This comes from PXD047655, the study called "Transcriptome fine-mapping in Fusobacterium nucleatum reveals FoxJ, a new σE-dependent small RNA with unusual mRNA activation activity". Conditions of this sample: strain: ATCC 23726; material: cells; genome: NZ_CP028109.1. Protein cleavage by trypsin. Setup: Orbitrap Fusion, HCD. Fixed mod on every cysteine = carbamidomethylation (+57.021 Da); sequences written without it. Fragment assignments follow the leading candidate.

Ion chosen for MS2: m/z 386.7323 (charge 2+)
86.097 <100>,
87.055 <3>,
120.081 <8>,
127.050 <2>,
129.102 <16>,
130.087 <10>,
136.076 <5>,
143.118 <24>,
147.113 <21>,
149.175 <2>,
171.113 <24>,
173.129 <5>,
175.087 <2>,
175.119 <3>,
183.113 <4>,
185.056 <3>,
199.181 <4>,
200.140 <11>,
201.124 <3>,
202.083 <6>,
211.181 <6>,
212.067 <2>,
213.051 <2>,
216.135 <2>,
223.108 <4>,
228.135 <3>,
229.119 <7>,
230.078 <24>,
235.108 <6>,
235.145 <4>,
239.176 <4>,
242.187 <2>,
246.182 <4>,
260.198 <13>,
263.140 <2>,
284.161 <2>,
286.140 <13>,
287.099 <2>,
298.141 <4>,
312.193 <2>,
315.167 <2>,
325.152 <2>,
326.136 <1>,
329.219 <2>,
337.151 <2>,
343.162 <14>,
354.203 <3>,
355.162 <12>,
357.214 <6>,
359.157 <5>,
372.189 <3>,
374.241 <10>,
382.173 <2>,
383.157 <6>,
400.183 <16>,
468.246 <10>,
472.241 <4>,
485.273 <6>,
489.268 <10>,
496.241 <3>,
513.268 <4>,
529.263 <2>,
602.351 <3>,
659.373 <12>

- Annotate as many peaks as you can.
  {"y1 +K": 147.11, "y2 +I": 260.20, "y3 +N": 374.24, "y4 +D": 489.27, "y5 +L": 602.35, "y6 +G": 659.37, "b2 +LG": 171.11, "b5 +LDN": 513.27, "y1-18": 129.10, "y1-17": 130.09, "y2-18": 242.19, "y3-17": 357.21, "y4-17": 472.24, "b5-17": 496.24, "a2": 143.12, "a5": 485.27, "NI-28 internal": 200.14, "LD-28 internal": 201.12, "DN-28 internal": 202.08, "NI internal": 228.14, "LD internal": 229.12, "DN internal": 230.08, "GLD internal": 286.14, "LDN internal": 343.16, "GLDN internal": 400.18, "L/I immonium": 86.10, "N immonium": 87.06}

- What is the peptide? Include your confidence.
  {"LGLDNIK": "secure, 99%"}

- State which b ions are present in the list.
  b2 and b5.

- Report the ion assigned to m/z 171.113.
  The ion b2 accounts for m/z 171.113: the first 2 residues (LG), charge 1+.

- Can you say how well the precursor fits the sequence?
  Calculation gives m/z 386.7318, hence an error of +1.3 ppm.